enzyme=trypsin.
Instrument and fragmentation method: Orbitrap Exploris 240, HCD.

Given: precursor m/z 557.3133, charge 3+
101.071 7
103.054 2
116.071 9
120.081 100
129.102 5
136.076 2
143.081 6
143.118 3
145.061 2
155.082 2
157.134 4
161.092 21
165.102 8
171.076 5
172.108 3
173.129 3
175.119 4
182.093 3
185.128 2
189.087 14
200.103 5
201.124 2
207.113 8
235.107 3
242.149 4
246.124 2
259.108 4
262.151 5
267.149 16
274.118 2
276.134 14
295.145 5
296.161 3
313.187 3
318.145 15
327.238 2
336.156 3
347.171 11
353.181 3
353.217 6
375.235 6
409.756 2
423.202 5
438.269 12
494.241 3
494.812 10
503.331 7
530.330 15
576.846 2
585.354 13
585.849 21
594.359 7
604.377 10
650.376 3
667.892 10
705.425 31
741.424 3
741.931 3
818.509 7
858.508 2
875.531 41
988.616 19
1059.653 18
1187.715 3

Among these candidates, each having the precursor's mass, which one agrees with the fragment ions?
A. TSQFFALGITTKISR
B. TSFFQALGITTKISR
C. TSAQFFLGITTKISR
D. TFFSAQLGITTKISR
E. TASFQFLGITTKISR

Option B: TSFFQALGITTKISR. The b and y ions that match come to 17 for A, 21 for B, 15 for C, 15 for D and 13 for E.

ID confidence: high
Fragment ions:
175.119 y1
262.151 y2
375.235 y3
503.331 y4
604.377 y5
705.425 y6
353.217 y6²⁺
818.509 y7
409.756 y7²⁺
875.531 y8
438.269 y8²⁺
988.616 y9
494.812 y9²⁺
1059.653 y10
530.330 y10²⁺
1187.715 y11
594.359 y11²⁺
667.892 y12²⁺
741.424 y13²⁺
189.087 b2
336.156 b3
858.508 y8-NH3
585.354 y11-H2O²⁺
585.849 y11-NH3²⁺
171.076 b2-H2O
318.145 b3-H2O
161.092 a2
157.134 internal AL-CO
172.108 internal QA-CO
173.129 internal IS-CO
185.128 internal AL
200.103 internal QA
201.124 internal IS
207.113 internal SF-CO
235.107 internal SF
242.149 internal ALG
267.149 internal FF-CO
276.134 internal FQ
295.145 internal FF
313.187 internal QAL
347.171 internal FQA
423.202 internal FFQ
494.241 internal FFQA
101.071 immonium Q
120.081 immonium F
741.931 y13²⁺+i